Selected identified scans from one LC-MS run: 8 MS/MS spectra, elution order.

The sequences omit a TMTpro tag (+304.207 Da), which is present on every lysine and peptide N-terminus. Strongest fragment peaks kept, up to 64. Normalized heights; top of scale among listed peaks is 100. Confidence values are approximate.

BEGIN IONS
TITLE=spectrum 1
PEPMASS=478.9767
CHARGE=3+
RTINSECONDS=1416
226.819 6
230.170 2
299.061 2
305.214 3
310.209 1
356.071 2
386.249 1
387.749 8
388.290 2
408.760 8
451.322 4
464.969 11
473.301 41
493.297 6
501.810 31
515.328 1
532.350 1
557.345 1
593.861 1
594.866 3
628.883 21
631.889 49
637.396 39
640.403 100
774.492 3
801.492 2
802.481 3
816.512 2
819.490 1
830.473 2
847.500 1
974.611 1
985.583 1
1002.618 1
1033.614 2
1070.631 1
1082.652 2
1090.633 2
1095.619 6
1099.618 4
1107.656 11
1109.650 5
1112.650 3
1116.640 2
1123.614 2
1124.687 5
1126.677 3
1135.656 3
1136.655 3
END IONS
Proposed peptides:
  RAQRPAK 90%
Mods: only the fixed ones | Molecular formula: C50[13C]14H113N17[15N]4O15 | Calculated mass: 1433.9076 Da | Order not fixed by the main ion series: Q3-R4, P5-A6
Matched peaks:
- 305.214: tag ion
- 310.209: y(3) 2+
- 408.760: b(4) 2+
- 451.322: y(1)
- 473.301: prec-NH3 3+
- 515.328: b(2)-NH3
- 532.350: b(2)
- 816.512: b(4)
- 974.611: y(6)

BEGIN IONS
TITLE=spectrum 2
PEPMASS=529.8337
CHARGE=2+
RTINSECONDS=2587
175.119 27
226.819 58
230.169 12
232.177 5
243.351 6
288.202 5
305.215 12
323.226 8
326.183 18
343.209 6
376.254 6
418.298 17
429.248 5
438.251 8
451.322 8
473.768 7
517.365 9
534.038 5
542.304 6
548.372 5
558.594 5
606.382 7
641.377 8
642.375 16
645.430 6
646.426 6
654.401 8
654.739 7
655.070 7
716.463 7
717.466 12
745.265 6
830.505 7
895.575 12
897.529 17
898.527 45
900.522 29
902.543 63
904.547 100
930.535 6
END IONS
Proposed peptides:
  IVAGAPAR 98%
Mods: only the fixed ones | Molecular formula: C41[13C]7H84N12[15N]2O12 | Calculated mass: 1057.6569 Da | Order not fixed by the main ion series: A3-G4, P6-A7
Matched peaks:
- 175.119: y(1)
- 305.215: tag ion
- 326.183: y(3)-NH3
- 343.209: y(3)
- 418.298: b(1)
- 517.365: b(2)
- 542.304: y(6)
- 641.377: y(7)
- 645.430: b(4)
- 716.463: b(5)

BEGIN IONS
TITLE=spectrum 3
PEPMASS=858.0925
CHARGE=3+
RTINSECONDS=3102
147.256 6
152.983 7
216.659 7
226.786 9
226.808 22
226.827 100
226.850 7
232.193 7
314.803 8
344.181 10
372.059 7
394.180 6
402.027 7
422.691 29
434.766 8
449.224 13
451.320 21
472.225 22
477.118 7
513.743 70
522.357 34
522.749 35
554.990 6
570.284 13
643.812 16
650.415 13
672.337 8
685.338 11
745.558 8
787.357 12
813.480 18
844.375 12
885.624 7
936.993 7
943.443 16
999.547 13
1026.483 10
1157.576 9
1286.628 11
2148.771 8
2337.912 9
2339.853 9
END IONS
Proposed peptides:
  HDDDGVTIETADGEYQAK 99%
Mods: only the fixed ones | Molecular formula: C97[13C]14H172N24[15N]4O41 | Calculated mass: 2571.2586 Da | Order not fixed by the main ion series: H1-D4, T10-D12, G13-E14
Matched peaks:
- 344.181: int(TIE)
- 394.180: b(4) 2+
- 422.691: b(5) 2+
- 451.320: y(1)
- 472.225: b(6) 2+
- 513.743: b(7)-H2O 2+
- 522.357: y(2)
- 522.749: b(7) 2+
- 570.284: b(8)-H2O 2+
- 643.812: b(9) 2+
- 650.415: y(3)
- 787.357: b(4)
- 813.480: y(4)
- 844.375: b(5)
- 943.443: b(6)
- 999.547: y(6)
- 1026.483: b(7)-H2O
- 1157.576: b(8)
- 1286.628: b(9)

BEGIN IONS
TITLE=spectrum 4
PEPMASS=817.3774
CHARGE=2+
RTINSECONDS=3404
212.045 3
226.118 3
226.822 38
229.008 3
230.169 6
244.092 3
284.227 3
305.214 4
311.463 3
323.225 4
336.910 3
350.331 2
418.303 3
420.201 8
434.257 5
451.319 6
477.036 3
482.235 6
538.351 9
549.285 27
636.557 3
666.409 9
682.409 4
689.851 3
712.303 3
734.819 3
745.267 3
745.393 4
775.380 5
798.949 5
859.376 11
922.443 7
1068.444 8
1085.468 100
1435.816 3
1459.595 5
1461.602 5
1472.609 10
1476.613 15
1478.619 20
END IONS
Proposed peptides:
  EDPEFYENMR 99%
Mods: only the fixed ones | Molecular formula: C65[13C]7H105N15[15N]2O24S | Calculated mass: 1632.7415 Da | Order not fixed by the main ion series: P3-E4, Y6-E7, N8-R10
Matched peaks:
- 244.092: int(EN)
- 305.214: tag ion
- 420.201: y(3)
- 434.257: b(1)
- 549.285: b(2)
- 712.303: y(5)
- 775.380: b(4)
- 859.376: y(6)
- 922.443: b(5)
- 1068.444: y(8)-NH3
- 1085.468: y(8)

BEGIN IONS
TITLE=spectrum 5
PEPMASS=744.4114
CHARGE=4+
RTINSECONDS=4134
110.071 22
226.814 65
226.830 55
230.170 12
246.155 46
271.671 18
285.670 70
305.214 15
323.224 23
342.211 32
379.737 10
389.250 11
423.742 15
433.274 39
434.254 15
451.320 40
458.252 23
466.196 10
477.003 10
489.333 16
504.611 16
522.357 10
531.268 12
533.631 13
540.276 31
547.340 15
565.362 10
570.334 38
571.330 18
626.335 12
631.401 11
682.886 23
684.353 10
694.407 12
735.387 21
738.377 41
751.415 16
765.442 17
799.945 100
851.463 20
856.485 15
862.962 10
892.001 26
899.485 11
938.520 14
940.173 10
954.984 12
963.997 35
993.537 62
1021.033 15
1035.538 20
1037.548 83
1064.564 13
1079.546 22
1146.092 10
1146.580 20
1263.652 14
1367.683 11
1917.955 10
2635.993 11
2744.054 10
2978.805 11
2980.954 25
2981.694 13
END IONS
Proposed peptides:
  MGSTGIGNGIAIPHGKLEEDTLR 90%
Mods: only the fixed ones | Molecular formula: C116[13C]14H218N32[15N]4O40S | Calculated mass: 2973.6203 Da | Order not fixed by the main ion series: M1-G5, G7-G9, G15-D20, T21-R23
Matched peaks:
- 110.071: imm H
- 305.214: tag ion
- 389.250: y(3)
- 533.631: y(11) 3+
- 571.330: y(12) 3+
- 682.886: y(9) 2+
- 738.377: b(5)
- 751.415: y(10) 2+
- 799.945: y(11) 2+
- 851.463: b(6)
- 856.485: y(12) 2+
- 892.001: y(13) 2+
- 1079.546: b(9)
- 1263.652: b(11)

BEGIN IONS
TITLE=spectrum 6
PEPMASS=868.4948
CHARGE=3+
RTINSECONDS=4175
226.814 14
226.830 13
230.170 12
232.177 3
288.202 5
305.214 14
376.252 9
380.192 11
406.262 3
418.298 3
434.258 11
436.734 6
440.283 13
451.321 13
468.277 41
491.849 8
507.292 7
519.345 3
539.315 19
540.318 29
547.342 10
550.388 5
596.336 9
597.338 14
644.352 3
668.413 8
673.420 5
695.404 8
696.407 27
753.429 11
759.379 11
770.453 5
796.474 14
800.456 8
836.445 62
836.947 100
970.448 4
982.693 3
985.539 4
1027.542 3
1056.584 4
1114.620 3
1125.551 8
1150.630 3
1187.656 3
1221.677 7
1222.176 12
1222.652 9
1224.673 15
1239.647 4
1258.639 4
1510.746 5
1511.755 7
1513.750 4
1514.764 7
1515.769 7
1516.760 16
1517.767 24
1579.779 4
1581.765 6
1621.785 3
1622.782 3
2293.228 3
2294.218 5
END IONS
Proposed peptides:
  AMHDIIASDTFDKVK 90%
Mods: only the fixed ones | Molecular formula: C98[13C]21H194N22[15N]6O33S | Calculated mass: 2602.4610 Da | Order not fixed by the main ion series: S8-D9, T10-D12
Matched peaks:
- 305.214: tag ion
- 376.252: b(1)
- 380.192: b(4) 2+
- 436.734: b(5) 2+
- 451.321: y(1)
- 491.849: y(3) 2+
- 507.292: b(2)
- 550.388: y(2)
- 644.352: b(3)
- 673.420: y(6) 2+
- 759.379: b(4)
- 982.693: y(3)
- 985.539: b(6)
- 1027.542: b(13) 2+
- 1056.584: b(7)
- 1114.620: y(14) 2+
- 1258.639: b(9)
- 1621.785: b(12)
- 1622.782: b(12) isotope

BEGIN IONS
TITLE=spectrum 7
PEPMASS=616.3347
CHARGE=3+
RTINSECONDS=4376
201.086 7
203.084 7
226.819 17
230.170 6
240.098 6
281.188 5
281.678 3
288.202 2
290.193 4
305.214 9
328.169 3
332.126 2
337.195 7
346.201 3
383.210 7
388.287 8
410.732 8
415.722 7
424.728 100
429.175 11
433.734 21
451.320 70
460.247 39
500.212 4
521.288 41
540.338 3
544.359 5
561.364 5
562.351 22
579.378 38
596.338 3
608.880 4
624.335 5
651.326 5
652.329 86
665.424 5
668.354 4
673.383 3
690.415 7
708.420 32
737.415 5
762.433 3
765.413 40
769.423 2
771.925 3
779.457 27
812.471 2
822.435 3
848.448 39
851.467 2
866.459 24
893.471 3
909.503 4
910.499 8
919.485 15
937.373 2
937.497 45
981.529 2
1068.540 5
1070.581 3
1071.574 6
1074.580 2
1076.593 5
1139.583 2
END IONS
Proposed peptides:
  TDMLTAMAEQK 99%
Mods: only the fixed ones | Molecular formula: C66[13C]14H137N15[15N]4O25S2 | Calculated mass: 1845.9826 Da | Order not fixed by the main ion series: T1-D2
Matched peaks:
- 201.086: int(AE)
- 203.084: int(AM)
- 281.678: y(2)-NH3 2+
- 290.193: y(2) 2+
- 305.214: tag ion
- 332.126: int(MAE)
- 346.201: y(3)-NH3 2+
- 451.320: y(1)
- 521.288: b(2)
- 561.364: y(2)-H2O
- 562.351: y(2)-NH3
- 579.378: y(2)
- 624.335: a(3)
- 652.329: b(3)
- 690.415: y(3)-H2O
- 708.420: y(3)
- 737.415: a(4)
- 762.433: y(4)-NH3
- 765.413: b(4)
- 779.457: y(4)
- 848.448: b(5)-H2O
- 866.459: b(5)
- 893.471: y(5)-NH3
- 909.503: a(6)
- 910.499: y(5)
- 919.485: b(6)-H2O
- 937.497: b(6)
- 981.529: y(6)
- 1068.540: b(7)
- 1139.583: b(8)

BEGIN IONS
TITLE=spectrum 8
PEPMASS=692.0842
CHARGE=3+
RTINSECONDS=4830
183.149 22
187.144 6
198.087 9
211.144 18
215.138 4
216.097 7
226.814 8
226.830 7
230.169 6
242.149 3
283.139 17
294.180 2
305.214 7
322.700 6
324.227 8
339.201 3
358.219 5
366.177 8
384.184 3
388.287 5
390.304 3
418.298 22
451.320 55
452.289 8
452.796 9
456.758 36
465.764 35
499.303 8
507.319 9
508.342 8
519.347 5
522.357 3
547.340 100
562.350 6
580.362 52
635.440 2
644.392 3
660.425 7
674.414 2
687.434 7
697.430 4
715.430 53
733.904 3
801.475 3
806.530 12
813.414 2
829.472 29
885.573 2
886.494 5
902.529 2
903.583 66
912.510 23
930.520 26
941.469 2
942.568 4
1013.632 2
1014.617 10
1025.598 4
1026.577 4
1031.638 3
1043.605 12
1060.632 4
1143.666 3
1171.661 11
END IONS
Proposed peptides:
  LEPANTLQPILEK 99%
Mods: only the fixed ones | Molecular formula: C82[13C]14H162N18[15N]4O27 | Calculated mass: 2073.2331 Da | Order not fixed by the main ion series: none
Matched peaks:
- 183.149: int(PI-CO)
- 187.144: int(TL-CO)
- 198.087: int(NT-H2O)
- 211.144: int(PI)
- 215.138: int(TL)
- 216.097: int(NT)
- 242.149: int(LQ)
- 283.139: int(PAN)
- 305.214: tag ion
- 324.227: int(PIL)
- 339.201: int(LQP)
- 390.304: a(1)
- 418.298: b(1)
- 451.320: y(1)
- 452.289: int(LQPI)
- 507.319: y(6)-H2O 2+
- 519.347: a(2)
- 547.340: b(2)
- 562.350: y(2)-H2O
- 580.362: y(2)
- 644.392: b(3)
- 687.434: a(4)
- 715.430: b(4)
- 801.475: a(5)
- 806.530: y(4)
- 829.472: b(5)
- 885.573: y(5)-H2O
- 902.529: a(6)
- 903.583: y(5)
- 912.510: b(6)-H2O
- 930.520: b(6)
- 1013.632: y(6)-H2O
- 1014.617: y(6)-NH3
- 1025.598: b(7)-H2O
- 1026.577: b(7)-NH3
- 1031.638: y(6)
- 1043.605: b(7)
- 1143.666: a(8)
- 1171.661: b(8)

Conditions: Digestion protease: trypsin. Tandem mass spectra were obtained on Orbitrap Fusion Lumos.